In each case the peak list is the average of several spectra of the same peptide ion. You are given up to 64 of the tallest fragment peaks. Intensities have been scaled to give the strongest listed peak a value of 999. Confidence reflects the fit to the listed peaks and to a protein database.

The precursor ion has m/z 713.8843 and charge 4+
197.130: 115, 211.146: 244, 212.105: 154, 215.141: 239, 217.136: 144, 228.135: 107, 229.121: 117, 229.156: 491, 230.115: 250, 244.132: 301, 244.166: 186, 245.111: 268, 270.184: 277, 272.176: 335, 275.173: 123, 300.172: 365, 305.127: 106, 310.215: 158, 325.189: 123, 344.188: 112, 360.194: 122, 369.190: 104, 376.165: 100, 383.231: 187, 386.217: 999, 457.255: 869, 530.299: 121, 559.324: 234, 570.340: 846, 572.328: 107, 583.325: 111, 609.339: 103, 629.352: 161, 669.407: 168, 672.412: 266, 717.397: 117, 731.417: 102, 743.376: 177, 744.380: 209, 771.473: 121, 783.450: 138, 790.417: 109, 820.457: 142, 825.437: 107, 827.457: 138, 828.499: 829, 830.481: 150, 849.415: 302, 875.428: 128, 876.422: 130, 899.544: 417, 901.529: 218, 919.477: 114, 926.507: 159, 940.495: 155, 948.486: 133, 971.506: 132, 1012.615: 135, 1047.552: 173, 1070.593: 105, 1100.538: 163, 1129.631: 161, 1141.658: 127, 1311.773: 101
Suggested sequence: IWVNSELEEIEQALKSSLNVLAPGGR (prob. 90%)
Molecular formula: C126H206N34O41
Theoretical neutral mass: 2851.5080 Da
Explained intensity: 35%
Bonds covered: 11 of 25
Protein: Ribosomal RNA small subunit methyltransferase H (rsmH, P60390)
Position in protein: 210-235
Species: Escherichia coli
Order taken from the database: I1-W2, V3-E8, E11-A13, L14-K15, S16-L18, P23-R26
Marked peaks: 386.217: y4; 457.255: y5; 570.340: y6; 300.172: b2; 272.176: a2; 669.407: y7; 1100.538: b9; 926.507: b16-H2O++; 212.105: int. PGG; 820.457: y16++; 783.450: y8; 971.506: b8; 825.437: b7-NH3; 1070.593: y11; 369.190: y4-NH3; 1311.773: y13

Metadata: Material from Escherichia coli was analysed. How were the ions fragmented? By HCD.